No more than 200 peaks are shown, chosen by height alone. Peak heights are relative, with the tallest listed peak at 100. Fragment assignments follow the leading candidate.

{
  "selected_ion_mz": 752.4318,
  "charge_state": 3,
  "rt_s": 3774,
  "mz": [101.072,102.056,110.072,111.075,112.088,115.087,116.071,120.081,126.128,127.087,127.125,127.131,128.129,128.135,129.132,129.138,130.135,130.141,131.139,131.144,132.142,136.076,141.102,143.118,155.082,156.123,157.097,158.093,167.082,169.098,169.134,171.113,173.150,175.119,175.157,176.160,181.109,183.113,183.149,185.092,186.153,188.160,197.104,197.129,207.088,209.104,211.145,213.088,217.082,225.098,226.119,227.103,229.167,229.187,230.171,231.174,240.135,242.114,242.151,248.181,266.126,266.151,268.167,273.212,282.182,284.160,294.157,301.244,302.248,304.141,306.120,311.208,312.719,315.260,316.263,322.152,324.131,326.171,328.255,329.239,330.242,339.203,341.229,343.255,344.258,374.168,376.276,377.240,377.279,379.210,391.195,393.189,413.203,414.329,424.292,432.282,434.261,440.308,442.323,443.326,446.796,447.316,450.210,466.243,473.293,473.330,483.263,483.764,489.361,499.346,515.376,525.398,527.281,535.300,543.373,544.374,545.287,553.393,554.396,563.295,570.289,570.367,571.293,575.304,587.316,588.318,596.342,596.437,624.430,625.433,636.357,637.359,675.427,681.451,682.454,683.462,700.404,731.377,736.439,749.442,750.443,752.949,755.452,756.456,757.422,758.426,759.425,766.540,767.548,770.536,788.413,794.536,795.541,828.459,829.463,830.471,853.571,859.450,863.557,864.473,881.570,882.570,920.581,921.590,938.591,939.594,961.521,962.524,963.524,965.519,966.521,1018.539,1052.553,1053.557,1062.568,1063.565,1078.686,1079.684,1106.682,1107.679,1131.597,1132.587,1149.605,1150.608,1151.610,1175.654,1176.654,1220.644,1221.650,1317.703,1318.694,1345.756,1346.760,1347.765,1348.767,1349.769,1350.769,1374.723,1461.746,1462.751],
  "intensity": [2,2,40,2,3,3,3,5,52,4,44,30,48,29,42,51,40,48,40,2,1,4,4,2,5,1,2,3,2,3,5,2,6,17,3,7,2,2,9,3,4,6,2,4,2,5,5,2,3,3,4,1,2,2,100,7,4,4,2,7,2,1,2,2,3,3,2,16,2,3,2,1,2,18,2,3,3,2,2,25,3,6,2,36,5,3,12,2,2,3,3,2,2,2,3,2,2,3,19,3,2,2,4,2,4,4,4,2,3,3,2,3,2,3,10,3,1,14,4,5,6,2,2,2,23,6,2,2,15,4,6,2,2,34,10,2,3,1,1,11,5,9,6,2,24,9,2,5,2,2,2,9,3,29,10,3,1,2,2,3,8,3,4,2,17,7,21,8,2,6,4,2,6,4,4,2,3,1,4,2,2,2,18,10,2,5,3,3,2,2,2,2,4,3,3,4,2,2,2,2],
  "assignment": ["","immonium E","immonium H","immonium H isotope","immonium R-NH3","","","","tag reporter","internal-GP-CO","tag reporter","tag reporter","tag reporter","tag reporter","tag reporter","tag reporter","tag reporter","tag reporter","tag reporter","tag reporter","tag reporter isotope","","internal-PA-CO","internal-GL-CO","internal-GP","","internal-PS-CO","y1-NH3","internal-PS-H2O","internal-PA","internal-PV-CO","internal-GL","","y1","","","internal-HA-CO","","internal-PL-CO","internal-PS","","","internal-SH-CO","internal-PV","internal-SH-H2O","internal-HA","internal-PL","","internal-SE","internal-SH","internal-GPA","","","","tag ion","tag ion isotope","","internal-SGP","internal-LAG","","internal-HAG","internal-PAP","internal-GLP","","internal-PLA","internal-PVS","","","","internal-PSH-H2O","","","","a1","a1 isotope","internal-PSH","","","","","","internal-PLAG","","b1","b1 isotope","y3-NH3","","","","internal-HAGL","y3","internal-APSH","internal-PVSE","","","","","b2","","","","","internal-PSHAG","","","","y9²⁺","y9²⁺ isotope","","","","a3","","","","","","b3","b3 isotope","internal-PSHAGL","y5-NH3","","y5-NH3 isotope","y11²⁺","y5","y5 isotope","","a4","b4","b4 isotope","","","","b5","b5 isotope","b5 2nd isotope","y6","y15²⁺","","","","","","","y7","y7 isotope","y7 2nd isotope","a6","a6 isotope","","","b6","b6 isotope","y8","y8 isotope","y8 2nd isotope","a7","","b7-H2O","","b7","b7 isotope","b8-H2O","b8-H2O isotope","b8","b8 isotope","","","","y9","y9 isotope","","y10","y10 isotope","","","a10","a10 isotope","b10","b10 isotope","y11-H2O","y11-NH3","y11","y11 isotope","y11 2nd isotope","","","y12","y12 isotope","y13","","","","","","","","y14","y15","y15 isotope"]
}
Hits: {"[TMT6plex]-LPLAGLSGPAPSHAGLPVSER": "99%"}
Mods: a TMT 6/10/11-plex tag on the N-terminus
Formula: C98[13C]4H168N27[15N]O29
Monoisotopic mass: 2254.2637 Da
Error: +4.4 ppm
Protein: Cardiotrophin-1 (Ctf1, Q60753)
Measured neutral mass: 2254.274 Da
Stretches of unproven order: P17-V18, S19-E20

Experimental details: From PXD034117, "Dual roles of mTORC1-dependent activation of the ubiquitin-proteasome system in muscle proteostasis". The sample material stems from Mus musculus. Sample conditions: material: skeletal muscle. For digestion, trypsin was used. Spectra were acquired on Q Exactive HF.